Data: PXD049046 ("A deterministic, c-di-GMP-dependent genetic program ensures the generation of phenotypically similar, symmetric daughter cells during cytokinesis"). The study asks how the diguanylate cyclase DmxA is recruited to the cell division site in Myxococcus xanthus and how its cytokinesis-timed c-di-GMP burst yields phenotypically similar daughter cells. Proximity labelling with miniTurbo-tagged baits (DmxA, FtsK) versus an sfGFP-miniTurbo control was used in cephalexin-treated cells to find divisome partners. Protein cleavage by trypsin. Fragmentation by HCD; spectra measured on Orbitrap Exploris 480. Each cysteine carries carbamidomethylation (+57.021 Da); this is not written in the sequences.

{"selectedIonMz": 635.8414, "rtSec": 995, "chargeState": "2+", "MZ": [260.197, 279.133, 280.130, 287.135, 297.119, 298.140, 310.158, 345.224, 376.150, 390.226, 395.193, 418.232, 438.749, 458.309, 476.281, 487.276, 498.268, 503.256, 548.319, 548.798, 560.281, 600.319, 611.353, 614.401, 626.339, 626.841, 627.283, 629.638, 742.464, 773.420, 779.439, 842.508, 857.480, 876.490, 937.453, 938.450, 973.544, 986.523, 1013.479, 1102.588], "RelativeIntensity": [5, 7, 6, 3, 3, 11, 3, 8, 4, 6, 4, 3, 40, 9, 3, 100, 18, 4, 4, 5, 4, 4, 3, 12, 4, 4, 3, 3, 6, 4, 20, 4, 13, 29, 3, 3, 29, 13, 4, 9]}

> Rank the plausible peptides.
- APEPPPALPPER: very high

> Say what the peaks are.
m/z 280.130: b3-H2O
m/z 287.135: y2-NH3
m/z 298.140: b3
m/z 390.226: y7^2
m/z 395.193: b4
m/z 438.749: y8^2
m/z 487.276: y9^2
m/z 498.268: y4
m/z 600.319: y11^2
m/z 611.353: y5
m/z 626.841: precursor-H2O^2
m/z 773.420: b8
m/z 779.439: y7
m/z 876.490: y8
m/z 973.544: y9
m/z 1102.588: y10
Likely interfering peptide: TGQEDQGVIGLR (2+), giving y3 345.224, y4 458.309, y6 614.401, y8 857.480, y9 986.523